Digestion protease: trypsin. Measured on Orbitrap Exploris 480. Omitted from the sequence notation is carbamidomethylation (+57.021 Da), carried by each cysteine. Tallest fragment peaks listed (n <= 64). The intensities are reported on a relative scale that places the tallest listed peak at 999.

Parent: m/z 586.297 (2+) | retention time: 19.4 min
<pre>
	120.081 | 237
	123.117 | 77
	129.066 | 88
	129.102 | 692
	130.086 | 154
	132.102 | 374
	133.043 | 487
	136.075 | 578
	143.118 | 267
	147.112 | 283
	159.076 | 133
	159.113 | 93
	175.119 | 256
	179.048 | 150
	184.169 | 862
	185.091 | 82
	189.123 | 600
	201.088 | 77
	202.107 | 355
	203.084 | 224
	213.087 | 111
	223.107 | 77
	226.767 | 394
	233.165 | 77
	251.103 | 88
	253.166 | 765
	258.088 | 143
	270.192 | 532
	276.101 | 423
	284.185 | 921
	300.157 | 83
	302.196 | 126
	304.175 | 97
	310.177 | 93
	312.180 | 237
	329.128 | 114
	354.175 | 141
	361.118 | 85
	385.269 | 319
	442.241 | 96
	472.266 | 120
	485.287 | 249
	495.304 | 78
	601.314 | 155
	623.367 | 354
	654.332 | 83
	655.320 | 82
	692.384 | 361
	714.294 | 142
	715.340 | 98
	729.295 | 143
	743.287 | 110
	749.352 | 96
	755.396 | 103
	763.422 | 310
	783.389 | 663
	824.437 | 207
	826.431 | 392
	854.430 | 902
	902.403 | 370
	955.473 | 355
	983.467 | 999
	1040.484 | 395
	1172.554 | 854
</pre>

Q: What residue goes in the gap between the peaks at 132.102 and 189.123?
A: With a residue mass of 57.021, glycine (G) matches the gap of 57.021.

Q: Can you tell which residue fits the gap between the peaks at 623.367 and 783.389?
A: Gap 160.022: cysteine (C) with carbamidomethylation, residue mass 160.031.

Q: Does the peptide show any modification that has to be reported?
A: No, none.

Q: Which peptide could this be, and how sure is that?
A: LRPGAQCAEGL (prob. 99%)

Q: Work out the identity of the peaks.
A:
ion	m/z
y1	132.10
imm C(cam)	133.04
y2	189.12
b2-NH3	253.17
b2	270.19
y3-H2O	300.16
b6++	312.18
internal-PGAQ	354.18
internal-CAE	361.12
b5	495.30
b6	623.37
a7	755.40
b7	783.39
a8	826.43
b8	854.43
y9	902.40
a9	955.47
b9	983.47
b10	1040.48

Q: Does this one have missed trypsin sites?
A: None were missed.

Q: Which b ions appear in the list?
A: b2, b5, b6, b7, b8, b9 and b10.

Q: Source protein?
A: Disintegrin batroxostatin (P18618, Bothrops atrox), residues 23 to 33 (not unique: other genes encoding it, 1).

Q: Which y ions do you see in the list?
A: y1, y2 and y9.